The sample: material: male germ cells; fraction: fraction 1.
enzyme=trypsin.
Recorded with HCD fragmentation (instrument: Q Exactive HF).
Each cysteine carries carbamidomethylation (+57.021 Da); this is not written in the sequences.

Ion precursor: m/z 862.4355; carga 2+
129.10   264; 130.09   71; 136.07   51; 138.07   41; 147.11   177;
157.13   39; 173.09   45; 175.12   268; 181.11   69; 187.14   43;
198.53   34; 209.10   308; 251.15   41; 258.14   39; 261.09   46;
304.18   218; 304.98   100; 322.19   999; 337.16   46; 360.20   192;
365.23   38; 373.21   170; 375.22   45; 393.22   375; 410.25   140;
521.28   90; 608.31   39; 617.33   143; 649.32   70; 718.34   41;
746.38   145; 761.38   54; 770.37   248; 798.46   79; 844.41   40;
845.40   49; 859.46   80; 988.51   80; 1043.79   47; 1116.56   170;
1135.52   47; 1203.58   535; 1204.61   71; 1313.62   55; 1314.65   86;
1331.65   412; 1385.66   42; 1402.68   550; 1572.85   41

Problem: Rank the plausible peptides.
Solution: ALHAQSQELESAVGQR
Estimated confidence: very high

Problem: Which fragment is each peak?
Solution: 157.13 -> a2, 175.12 -> y1, 181.11 -> internal HA-CO, 209.10 -> internal HA, 251.15 -> internal LH, 258.14 -> internal SAV, 304.18 -> b3-H2O, 322.19 -> b3, 337.16 -> internal HAQ, 360.20 -> y3, 365.23 -> a4, 375.22 -> b4-H2O, 393.22 -> b4, 521.28 -> b5, 608.31 -> b6, 617.33 -> y6, 746.38 -> y7, 761.38 -> y14-H2O++, 770.37 -> y14++, 859.46 -> y8, 988.51 -> y9, 1116.56 -> y10, 1203.58 -> y11, 1314.65 -> y12-NH3, 1331.65 -> y12, 1385.66 -> y13-NH3, 1402.68 -> y13